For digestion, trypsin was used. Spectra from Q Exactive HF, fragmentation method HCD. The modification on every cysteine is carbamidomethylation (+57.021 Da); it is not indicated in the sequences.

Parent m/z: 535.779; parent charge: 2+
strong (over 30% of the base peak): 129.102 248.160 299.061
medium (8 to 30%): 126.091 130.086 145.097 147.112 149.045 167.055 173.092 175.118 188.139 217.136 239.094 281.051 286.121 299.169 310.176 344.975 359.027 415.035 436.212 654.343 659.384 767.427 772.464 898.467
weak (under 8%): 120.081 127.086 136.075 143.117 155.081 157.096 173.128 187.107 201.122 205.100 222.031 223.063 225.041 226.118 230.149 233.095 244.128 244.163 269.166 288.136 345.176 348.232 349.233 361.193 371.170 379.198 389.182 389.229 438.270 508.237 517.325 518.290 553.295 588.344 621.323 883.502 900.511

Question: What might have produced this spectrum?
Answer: ATMLTDKYK
How sure: 0.99

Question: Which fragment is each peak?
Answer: 147.112: y_1, 310.176: y_2, 438.270: y_3, 553.295: y_4, 654.343: y_5, 767.427: y_6, 898.467: y_7, 173.092: b_2, 129.102: y_1-H2O, 130.086: y_1-NH3, 155.081: b_2-H2O, 286.121: b_3-H2O, 145.097: a_2, 345.176: int TDK, 508.237: int TDKY, 136.075: immonium Y

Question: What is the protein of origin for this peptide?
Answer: Ral GTPase-activating protein subunit alpha-1 (Ralgapa1, Q6GYP7), residues 1133 to 1141.